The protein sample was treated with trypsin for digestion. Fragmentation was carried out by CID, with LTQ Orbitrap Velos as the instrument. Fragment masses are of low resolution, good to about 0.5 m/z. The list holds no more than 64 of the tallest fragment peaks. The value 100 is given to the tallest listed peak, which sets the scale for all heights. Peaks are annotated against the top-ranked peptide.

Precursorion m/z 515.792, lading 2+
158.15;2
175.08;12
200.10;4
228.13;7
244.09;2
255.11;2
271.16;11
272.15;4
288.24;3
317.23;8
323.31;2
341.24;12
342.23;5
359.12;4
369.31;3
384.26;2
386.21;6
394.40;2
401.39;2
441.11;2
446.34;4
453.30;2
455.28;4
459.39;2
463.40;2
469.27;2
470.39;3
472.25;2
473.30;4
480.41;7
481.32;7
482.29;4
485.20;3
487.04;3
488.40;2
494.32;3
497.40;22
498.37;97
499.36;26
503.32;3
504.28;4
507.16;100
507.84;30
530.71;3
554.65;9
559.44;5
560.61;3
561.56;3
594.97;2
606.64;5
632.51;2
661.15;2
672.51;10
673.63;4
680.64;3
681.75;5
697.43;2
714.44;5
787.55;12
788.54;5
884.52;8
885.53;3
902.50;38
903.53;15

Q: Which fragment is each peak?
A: 317.23 = y3 +GLK | 446.34 = y4 +E | 559.44 = y5 +L | 672.51 = y6 +L | 787.55 = y7 +D | 902.50 = y8 +D | 472.25 = b4 | 714.44 = b6 +LE | 271.16 = y5-H2O(2+) | 341.24 = b3-H2O | 455.28 = b4-NH3 | 697.43 = b6-NH3 | 507.16 = p-H2O(2+) | 673.63 = y6 13C | 788.54 = y7 13C | 903.53 = y8 13C

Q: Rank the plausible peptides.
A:
1. KDDLLEGLK	almost certain

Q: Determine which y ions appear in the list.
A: y3, y4, y5, y6, y7 and y8.

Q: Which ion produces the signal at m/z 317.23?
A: m/z 317.23 corresponds to y3, i.e. the last 3 residues (GLK), charge 1+.

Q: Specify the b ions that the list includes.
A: b4 and b6.

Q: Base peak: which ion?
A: The peak at m/z 507.16 is the ion p-H2O(2+), which here means the whole peptide after loss of water.